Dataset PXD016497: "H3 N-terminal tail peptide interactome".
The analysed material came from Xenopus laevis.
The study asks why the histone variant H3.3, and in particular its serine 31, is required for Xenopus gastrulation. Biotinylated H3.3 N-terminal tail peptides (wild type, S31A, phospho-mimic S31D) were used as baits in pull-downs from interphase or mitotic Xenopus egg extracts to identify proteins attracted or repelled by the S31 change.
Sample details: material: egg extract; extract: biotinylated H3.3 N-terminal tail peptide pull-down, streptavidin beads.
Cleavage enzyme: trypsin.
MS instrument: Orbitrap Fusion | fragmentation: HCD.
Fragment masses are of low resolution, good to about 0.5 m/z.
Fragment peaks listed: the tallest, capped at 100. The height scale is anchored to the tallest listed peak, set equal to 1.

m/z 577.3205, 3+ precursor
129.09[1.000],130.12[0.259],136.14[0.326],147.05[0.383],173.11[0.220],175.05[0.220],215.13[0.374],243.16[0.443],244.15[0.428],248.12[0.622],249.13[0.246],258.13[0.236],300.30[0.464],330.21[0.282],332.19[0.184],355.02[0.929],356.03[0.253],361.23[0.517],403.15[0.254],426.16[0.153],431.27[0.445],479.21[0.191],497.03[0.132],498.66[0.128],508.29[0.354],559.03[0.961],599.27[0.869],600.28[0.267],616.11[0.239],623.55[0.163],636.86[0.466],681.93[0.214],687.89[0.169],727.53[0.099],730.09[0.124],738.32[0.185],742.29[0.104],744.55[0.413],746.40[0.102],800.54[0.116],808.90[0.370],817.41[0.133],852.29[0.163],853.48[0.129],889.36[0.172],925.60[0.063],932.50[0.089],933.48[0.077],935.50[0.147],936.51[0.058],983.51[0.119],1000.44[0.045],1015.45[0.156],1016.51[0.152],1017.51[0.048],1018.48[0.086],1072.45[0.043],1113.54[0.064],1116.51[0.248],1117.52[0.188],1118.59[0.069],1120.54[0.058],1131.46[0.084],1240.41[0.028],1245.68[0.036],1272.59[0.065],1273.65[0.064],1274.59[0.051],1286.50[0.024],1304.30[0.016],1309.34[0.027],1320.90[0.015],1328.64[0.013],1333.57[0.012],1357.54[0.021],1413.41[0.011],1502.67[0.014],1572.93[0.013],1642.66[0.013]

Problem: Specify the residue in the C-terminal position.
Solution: Lysine (K)

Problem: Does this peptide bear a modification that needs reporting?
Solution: Negative.

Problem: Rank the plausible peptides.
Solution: IELEKGKDAFPVAGQK [firm]

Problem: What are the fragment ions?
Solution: y1-H2O 129.09, y11++ 559.03, y6 599.27, y6++ 300.30, b2 243.16, y14++ 744.55, y1 147.05, a2 215.13, y15++ 808.90, y6 isotope 600.28, y4 403.15, y2-NH3 258.13, y3 332.19, y13++ 687.89, y12++ 623.55, y8 817.41, y7 746.40, y9 932.50, b10 1131.46, b10-H2O 1113.54, y12 1245.68

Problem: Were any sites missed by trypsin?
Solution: 2 left uncut: after K5 and K7.